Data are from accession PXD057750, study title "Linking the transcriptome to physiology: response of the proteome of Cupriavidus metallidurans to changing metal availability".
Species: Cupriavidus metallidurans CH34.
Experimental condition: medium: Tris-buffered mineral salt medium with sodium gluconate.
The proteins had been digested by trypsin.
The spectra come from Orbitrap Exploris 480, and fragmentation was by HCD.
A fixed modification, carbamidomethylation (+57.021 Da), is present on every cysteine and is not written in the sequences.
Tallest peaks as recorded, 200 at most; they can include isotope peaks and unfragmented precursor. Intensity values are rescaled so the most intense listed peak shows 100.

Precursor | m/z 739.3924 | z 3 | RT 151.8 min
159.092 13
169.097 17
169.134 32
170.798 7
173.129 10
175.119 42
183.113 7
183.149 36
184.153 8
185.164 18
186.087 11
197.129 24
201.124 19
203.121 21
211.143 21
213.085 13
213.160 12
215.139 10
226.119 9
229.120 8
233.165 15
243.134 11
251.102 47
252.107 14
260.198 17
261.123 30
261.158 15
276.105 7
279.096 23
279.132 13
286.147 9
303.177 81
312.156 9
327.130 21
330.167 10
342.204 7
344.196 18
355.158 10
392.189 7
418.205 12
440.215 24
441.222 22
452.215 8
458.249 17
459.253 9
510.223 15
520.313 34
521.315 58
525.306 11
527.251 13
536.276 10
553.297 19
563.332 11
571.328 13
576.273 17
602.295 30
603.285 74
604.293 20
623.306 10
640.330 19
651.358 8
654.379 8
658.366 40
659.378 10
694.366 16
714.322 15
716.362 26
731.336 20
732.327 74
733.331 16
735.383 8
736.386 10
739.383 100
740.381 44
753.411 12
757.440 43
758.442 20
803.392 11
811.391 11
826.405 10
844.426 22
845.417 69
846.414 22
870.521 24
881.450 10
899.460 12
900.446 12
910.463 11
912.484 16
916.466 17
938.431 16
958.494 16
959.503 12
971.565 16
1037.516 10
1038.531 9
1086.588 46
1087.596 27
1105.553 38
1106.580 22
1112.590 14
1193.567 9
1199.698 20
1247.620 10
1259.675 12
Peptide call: LSPDNLIYPVFILEGQNQR [firm]
Calculated mass: 2215.1637 Da; Intensity explained: 27%; Cleavages seen: 12 of 18; From protein: Delta-aminolevulinic acid dehydratase (hemB, Q1LI68)
Labelled peaks: 173.129 is a2, 175.119 is y1, 183.113 is b2-H2O, 201.124 is b2, 286.147 is y2-NH3, 303.177 is y2, 327.130 is internal PDN, 344.196 is internal PVF, 440.215 is internal PDNL, 510.223 is b5-NH3, 527.251 is b5, 553.297 is internal PDNLI, 602.295 is y5, 623.306 is b6-NH3, 640.330 is b6, 714.322 is y6-NH3, 716.362 is internal PDNLIY, 731.336 is y6, 736.386 is b7-NH3, 753.411 is b7, 826.405 is y7-H2O, 844.426 is y7, 899.460 is b8-NH3, 916.466 is b8, 1086.588 is y9-H2O, 1087.596 is y9-H2O M+1, 1112.590 is b10, 1259.675 is b11
Likely also present: NHLVVMPDADLDQAVDALVGAAYGSAGER (4+), giving 252.107 is b2, 563.332 is b5, 576.273 is y6, 694.366 is b6, 938.431 is y10